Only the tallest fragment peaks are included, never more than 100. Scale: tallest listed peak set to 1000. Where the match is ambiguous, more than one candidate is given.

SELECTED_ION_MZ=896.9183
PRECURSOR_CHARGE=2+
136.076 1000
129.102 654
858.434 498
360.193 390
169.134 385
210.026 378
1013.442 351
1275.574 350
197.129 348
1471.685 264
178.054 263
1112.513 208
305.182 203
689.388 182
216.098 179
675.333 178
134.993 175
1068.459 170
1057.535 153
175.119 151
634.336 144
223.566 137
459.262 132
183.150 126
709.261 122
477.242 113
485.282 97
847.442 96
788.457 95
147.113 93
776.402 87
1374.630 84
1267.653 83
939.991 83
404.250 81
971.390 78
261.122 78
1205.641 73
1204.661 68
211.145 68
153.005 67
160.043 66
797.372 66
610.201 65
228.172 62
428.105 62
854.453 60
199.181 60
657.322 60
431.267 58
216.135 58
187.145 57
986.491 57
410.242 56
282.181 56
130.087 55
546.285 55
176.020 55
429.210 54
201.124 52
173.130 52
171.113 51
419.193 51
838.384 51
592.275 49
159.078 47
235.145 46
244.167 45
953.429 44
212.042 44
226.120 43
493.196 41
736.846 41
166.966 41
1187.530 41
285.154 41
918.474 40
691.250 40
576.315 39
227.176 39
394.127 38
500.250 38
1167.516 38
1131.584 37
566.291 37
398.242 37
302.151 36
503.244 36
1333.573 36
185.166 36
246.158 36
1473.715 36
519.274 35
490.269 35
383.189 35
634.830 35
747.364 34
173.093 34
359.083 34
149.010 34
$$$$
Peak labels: y3 (305.182), y4 (404.250), y5 (519.274), y7 (797.372), y9 (1013.442), y10 (1112.513), y11 (1275.574), y12 (1374.630), y13 (1471.685), b2 (159.078), b4 (419.193), b5-H2O (500.250), int. YPV (360.193), int. YDD (394.127), int. PVYV (459.262), int. YDDV (493.196), int. PVYVSE (675.333), immonium Y (136.076)
Peptide: ASYPVYVSEYDDVKSA (very high)
Mods: none | Chemical formula: C81H117N17O29 | Matched intensity: 32% | Bond coverage: 10 of 15 | Source protein: Valine--tRNA ligase, mitochondrial (VAS1, P07806) | Organism: Saccharomyces cerevisiae | Observed mass: 1791.822 Da | Peptide ends: one end was not made by the enzyme

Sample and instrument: Organisms in this study: Chlamydomonas reinhardtii and Saccharomyces cerevisiae. Sample conditions: material: cell lysate; medium: full medium with 2% glucose; extract: GFP-Trap co-immunoprecipitation, on-bead tryptic digest. Digest: trypsin. Run on Q Exactive HF. The software merged each recognised isotope cluster into one peak at charge 1.